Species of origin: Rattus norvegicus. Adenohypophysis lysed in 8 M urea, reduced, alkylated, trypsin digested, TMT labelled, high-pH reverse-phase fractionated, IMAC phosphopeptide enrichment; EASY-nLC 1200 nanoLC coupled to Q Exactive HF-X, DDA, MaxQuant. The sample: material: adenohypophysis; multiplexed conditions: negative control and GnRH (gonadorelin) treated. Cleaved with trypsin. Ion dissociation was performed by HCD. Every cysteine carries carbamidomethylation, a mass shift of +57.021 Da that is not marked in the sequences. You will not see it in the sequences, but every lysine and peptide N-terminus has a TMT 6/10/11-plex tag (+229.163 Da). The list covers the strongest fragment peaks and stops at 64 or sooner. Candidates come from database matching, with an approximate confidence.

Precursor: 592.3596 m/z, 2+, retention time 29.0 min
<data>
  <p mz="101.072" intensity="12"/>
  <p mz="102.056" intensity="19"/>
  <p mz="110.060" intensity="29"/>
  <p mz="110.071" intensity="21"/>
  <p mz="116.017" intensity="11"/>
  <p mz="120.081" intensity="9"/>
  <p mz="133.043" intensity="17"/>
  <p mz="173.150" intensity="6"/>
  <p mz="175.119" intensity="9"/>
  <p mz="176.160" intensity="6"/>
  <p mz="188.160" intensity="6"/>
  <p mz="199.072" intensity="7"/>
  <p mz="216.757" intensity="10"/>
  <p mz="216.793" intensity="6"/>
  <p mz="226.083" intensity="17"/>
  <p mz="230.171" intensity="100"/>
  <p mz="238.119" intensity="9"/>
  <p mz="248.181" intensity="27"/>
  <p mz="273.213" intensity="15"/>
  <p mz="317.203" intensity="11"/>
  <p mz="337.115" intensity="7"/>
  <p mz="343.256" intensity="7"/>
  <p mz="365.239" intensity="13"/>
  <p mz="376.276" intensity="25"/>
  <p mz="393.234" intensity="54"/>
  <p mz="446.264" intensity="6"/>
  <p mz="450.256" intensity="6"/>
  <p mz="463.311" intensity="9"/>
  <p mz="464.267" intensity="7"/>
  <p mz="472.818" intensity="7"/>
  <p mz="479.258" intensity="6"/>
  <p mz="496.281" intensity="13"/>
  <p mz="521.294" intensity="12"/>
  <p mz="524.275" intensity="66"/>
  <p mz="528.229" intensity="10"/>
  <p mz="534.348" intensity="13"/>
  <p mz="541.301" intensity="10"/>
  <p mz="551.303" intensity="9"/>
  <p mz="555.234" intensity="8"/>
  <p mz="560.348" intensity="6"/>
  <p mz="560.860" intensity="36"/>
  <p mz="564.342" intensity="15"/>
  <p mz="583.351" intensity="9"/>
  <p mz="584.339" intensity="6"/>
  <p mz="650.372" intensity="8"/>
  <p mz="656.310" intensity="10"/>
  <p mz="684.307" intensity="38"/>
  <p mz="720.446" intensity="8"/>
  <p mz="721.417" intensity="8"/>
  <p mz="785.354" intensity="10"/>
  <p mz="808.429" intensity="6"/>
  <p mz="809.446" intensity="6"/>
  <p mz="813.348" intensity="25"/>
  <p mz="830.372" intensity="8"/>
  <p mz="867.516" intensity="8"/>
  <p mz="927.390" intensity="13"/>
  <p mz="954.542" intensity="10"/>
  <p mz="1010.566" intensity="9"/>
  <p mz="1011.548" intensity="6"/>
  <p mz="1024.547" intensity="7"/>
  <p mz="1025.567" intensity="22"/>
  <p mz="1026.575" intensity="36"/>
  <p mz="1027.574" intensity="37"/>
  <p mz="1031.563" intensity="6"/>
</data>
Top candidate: SFSVASK
Match confidence: 90%
Chemical formula: C48[13C]8H92N10[15N]2O15
Theoretical neutral mass: 1182.7014 Da
Bond coverage: 6 of 6
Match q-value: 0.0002
Neutral mass: 1182.705 Da
Order not fixed by the main ion series: none
Annotation: 120.08 immonium F, 230.17 tag ion, 317.20 b1+, 376.28 y1+, 446.26 b2-H2O+, 463.31 y2+, 464.27 b2+, 534.35 y3+, 551.30 b3+, 583.35 precursor-H2O++, 650.37 b4+, 720.45 y5+, 721.42 b5+, 867.52 y6+